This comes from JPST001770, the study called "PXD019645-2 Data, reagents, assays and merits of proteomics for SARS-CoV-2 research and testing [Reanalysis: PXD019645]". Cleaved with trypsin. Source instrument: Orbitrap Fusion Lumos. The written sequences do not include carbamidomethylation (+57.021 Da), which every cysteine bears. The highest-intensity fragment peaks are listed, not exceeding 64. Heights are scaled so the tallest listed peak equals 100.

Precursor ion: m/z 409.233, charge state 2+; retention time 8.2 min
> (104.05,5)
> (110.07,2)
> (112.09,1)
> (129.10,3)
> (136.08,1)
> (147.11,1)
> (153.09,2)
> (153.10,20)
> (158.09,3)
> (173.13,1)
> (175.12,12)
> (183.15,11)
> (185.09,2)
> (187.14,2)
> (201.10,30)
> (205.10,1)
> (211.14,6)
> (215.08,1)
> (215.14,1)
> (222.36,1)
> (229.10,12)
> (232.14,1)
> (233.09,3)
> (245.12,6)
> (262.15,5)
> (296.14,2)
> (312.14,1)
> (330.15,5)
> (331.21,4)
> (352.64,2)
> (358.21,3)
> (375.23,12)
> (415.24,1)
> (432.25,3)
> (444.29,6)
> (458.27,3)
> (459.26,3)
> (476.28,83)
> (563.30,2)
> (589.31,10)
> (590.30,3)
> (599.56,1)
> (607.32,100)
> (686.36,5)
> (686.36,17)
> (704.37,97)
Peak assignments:
mz,ion
104.05,imm M
112.09,imm R-NH3
158.09,y1-NH3
175.12,y1
183.15,a2
187.14,int TL-CO
201.10,int PM-CO
205.10,int MT-CO
211.14,b2
215.08,int MT-H2O
215.14,int TL
229.10,int PM
233.09,int MT
245.12,y2-NH3
262.15,y2
312.14,int PMT-H2O
330.15,int PMT
358.21,y3-NH3
375.23,y3
458.27,y4-H2O
459.26,y4-NH3
476.28,y4
589.31,y5-H2O
607.32,y5
686.36,y6-H2O
704.37,y6
Ranking:
1. LPMTLSR [99%]
Mods: none
Elemental formula: C35H64N10O10S
Share of listed intensity explained: 87%
Observed mass: 816.451 Da
Order taken from the database: none